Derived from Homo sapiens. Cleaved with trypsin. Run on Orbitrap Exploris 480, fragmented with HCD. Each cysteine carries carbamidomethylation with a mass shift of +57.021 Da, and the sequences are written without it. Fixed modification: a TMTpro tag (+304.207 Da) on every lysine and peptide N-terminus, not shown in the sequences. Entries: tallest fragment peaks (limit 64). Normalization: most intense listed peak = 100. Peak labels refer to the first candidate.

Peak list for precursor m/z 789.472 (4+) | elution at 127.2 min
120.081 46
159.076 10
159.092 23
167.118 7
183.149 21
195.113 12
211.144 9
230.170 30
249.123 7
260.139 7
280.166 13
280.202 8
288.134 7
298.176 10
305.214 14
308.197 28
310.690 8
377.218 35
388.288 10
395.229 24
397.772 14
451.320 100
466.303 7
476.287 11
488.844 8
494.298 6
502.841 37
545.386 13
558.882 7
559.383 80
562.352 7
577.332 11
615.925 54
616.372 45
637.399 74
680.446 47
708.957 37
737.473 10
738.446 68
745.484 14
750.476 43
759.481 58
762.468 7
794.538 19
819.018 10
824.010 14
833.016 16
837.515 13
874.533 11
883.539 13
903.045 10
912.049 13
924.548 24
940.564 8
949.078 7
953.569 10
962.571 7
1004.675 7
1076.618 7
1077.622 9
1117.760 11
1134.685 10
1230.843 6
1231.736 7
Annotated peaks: imm F (120.081), internal GT (159.076), imm W (159.092), internal PP-CO (167.118), internal PL-CO (183.149), internal PP (195.113), internal PL (211.144), internal TF (249.123), internal TW-CO (260.139), internal PIS-H2O (280.166), internal TW (288.134), internal PIS (298.176), intact tag (305.214), internal PPI (308.197), y_2-NH3 2+ (310.690), internal PPIS (395.229), b_2 2+ (397.772), y_1 (451.320), internal PPISV (494.298), b_4 2+ (502.841), b_5 2+ (559.383), b_6 2+ (615.925), y_8 2+ (616.372), y_2 (637.399), b_7 2+ (680.446), b_8 2+ (708.957), y_3 (738.446), b_9-H2O 2+ (750.476), b_9 2+ (759.481), b_2 (794.538), b_10-H2O 2+ (824.010), b_10 2+ (833.016), y_4 (837.515), b_11-H2O 2+ (874.533), b_11 2+ (883.539), b_12-H2O 2+ (903.045), b_12 2+ (912.049), y_5 (924.548), b_13-H2O 2+ (953.569), b_13 2+ (962.571), b_4 (1004.675), b_5 (1117.760), y_7 (1134.685), b_6 (1230.843), y_8 (1231.736)
Plausible peptides:
1) GKPLILEGTFTGTPPISVTWK 0.99
Mods: only the fixed ones
Formula: C130[13C]21H243N27[15N]6O38
Theoretical neutral mass: 3153.8623 Da
Share of listed intensity explained: 83%
Protein match: Titin (TTN, Q8WZ42)
Organism: Homo sapiens
Residues whose order the peaks leave open: G1-K2, P3-L4, P15-I16